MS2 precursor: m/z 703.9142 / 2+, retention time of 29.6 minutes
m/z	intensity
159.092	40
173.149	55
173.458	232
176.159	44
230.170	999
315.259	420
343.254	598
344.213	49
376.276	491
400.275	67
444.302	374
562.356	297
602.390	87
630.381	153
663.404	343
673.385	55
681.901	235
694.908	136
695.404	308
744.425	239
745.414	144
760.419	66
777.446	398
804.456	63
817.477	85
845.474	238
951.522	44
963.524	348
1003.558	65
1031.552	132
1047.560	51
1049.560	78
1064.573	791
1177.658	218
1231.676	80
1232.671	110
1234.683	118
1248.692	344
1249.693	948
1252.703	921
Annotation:
159.092  immonium W
230.170  cleaved tag
315.259  a1
343.254  b1
376.276  y1
444.302  b2
562.356  y2
602.390  a3
630.381  b3
663.404  y3
694.908  parent-H2O 2+
695.404  parent-NH3 2+
744.425  b4
760.419  y4-NH3
777.446  y4
817.477  a5
845.474  b5
963.524  y5
1003.558  a6
1031.552  b6
1064.573  y6
Possible peptides:
  (tmt)-ITWNTWK(tmt) [99%]
Protein: NIF3-like protein 1 (NIF3L1, Q9GZT8); Location: 103-109; Organism: Homo sapiens; Order not fixed by the main ion series: none

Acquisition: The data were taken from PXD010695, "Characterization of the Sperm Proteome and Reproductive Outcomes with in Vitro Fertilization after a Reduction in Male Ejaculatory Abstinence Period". Species sampled: Homo sapiens. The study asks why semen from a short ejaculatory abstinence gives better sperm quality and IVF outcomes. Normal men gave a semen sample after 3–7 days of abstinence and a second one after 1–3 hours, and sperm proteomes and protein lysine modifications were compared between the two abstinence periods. The sample: material: sperm from semen; clinical group: normal. The peptides result from digestion with trypsin. The spectra come from Orbitrap Fusion, and fragmentation was by HCD.